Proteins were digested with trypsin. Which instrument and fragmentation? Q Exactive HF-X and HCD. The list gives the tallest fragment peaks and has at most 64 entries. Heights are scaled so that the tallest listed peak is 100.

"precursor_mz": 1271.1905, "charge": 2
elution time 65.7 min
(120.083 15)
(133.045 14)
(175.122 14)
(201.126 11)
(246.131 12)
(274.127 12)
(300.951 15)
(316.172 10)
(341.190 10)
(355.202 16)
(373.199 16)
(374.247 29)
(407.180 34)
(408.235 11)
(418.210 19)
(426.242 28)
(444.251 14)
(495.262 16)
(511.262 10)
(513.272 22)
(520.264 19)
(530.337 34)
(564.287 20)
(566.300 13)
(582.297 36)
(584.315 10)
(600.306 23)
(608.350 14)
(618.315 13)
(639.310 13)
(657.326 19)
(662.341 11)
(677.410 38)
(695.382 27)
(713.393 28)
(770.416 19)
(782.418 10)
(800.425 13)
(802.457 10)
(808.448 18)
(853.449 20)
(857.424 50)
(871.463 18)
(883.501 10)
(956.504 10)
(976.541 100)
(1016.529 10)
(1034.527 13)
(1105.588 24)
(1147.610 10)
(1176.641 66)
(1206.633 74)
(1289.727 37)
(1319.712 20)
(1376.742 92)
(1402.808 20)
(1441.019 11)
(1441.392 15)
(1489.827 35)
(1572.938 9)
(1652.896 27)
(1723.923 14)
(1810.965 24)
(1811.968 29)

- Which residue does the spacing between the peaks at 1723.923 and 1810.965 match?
  Gap of 87.042 observed, consistent with residue mass 87.032 for serine (S).

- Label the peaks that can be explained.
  [(374.247, "y3"), (530.337, "y5"), (677.410, "y6"), (808.448, "y7"), (976.541, "y9"), (1105.588, "y10"), (1206.633, "y11"), (1319.712, "y12"), (1376.742, "y13"), (1489.827, "y14"), (1652.896, "y15"), (1723.923, "y16"), (1810.965, "y17"), (201.126, "b2"), (444.251, "b5"), (618.315, "b7"), (355.202, "b4-H2O"), (426.242, "b5-H2O"), (513.272, "b6-H2O"), (600.306, "b7-H2O"), (713.393, "b8-H2O"), (800.425, "b9-H2O"), (871.463, "b10-H2O"), (1034.527, "b11-H2O"), (1147.610, "b12-H2O"), (407.180, "int(AMFG)"), (120.083, "immonium F"), (1811.968, "y17 M+1")]

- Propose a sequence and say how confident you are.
  SLATASSISAYLGITEPAMFGVNLK
ID confidence: 99%

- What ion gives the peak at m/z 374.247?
  The ion observed at m/z 374.247 is y3. It represents the last 3 residues (NLK), charge 1+.

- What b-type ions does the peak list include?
  b2, b5 and b7.

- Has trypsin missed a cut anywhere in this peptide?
  It has none.

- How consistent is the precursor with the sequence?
  Using the theoretical m/z of 1271.1671, one obtains an error of +18.4 ppm.